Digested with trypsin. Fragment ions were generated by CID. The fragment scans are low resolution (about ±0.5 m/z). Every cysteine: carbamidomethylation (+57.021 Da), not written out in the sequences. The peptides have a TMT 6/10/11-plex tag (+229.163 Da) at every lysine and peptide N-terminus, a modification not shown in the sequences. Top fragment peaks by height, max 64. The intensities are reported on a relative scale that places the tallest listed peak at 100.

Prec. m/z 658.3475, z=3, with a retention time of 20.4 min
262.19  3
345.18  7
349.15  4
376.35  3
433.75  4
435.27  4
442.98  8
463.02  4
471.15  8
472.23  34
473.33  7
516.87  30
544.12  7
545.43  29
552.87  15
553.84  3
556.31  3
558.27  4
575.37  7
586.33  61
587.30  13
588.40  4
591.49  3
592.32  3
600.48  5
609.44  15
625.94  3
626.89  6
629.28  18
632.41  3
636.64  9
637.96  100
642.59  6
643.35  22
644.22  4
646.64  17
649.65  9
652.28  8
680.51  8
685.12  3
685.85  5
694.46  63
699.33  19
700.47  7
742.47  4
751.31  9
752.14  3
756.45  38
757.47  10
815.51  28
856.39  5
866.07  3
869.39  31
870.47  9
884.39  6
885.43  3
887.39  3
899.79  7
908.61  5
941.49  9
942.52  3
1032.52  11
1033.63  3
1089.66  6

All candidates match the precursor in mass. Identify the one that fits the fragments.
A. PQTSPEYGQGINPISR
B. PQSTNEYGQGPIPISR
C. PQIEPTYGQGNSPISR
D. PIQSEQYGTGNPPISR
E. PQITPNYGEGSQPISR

A, PQTSPEYGQGINPISR. How many b and y ions match? 15 for A, 6 for B, 2 for C, 2 for D and 3 for E.

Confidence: 99%
Identified fragments: 262.19 [y2], 472.23 [y4], 586.33 [y5], 699.33 [y6], 756.45 [y7], 884.39 [y8], 442.98 [y8^2], 941.49 [y9], 471.15 [y9^2], 552.87 [y10^2], 556.31 [b3], 643.35 [b4], 869.39 [b6], 1032.52 [b7], 516.87 [b7^2], 1089.66 [b8], 545.43 [b8^2], 609.44 [b9^2], 637.96 [b10^2], 694.46 [b11^2], 856.39 [b14^2], 629.28 [b10-18^2 or b10-17^2], 751.31 [b12^2 or y14-17^2], 652.28 [parent-18^3], 473.33 [y4 isotope], 587.30 [y5 isotope], 644.22 [b4 isotope], 700.47 [y6 isotope], 757.47 [y7 isotope], 870.47 [b6 isotope], 885.43 [y8 isotope], 942.52 [y9 isotope], 1033.63 [b7 isotope]